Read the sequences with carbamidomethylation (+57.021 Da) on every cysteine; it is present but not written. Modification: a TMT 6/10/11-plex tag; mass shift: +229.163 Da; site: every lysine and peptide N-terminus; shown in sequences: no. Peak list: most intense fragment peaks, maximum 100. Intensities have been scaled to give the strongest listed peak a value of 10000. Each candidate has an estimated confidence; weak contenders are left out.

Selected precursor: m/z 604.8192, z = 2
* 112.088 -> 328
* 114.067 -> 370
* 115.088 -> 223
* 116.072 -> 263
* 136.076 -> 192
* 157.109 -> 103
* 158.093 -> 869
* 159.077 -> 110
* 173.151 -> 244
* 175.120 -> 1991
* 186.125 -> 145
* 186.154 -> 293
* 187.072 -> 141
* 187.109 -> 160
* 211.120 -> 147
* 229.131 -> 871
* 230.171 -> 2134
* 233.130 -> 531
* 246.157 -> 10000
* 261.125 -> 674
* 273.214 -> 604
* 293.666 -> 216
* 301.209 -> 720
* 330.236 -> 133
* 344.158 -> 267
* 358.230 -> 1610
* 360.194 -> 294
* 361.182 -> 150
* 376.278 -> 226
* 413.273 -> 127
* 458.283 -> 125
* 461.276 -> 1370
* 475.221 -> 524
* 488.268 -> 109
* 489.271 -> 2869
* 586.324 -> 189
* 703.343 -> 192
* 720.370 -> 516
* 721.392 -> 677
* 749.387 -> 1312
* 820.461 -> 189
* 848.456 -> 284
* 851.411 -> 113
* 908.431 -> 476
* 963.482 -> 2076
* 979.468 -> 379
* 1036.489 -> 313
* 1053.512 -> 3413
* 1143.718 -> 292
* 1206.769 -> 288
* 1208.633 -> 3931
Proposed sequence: AGMPYVDAR
Assignment confidence: very high
Mods: only the fixed ones
Error: +1.3 ppm
Intensity explained: 83%
Bonds covered: 8 of 8
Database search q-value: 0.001
Protein match: Small ribosomal subunit protein uS2 (rpsB, Q0KA16)
Observed mass: 1207.624 Da
Fragment ions:
mz,ion
175.120,y1
246.157,y2
361.182,y3
720.370,y6
851.411,y7
908.431,y8
301.209,b1
358.230,b2
489.271,b3
586.324,b4
749.387,b5
848.456,b6
963.482,b7
157.109,y1-H2O
158.093,y1-NH3
229.131,y2-NH3
344.158,y3-NH3
703.343,y6-NH3
273.214,a1
330.236,a2
461.276,a3
721.392,a5
820.461,a6
1208.633,parent
159.077,internal DA-CO
187.072,internal DA
233.130,internal PY-CO
261.125,internal PY
360.194,internal PYV
475.221,internal PYVD
112.088,immonium R-NH3
136.076,immonium Y
230.171,cleaved tag

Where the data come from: The sample is from Cupriavidus necator H16. The protein sample was treated with trypsin for digestion. Instrument used: Q Exactive. The peak lists were processed by MaxQuant, which moves fragments of known charge to their 1+ m/z.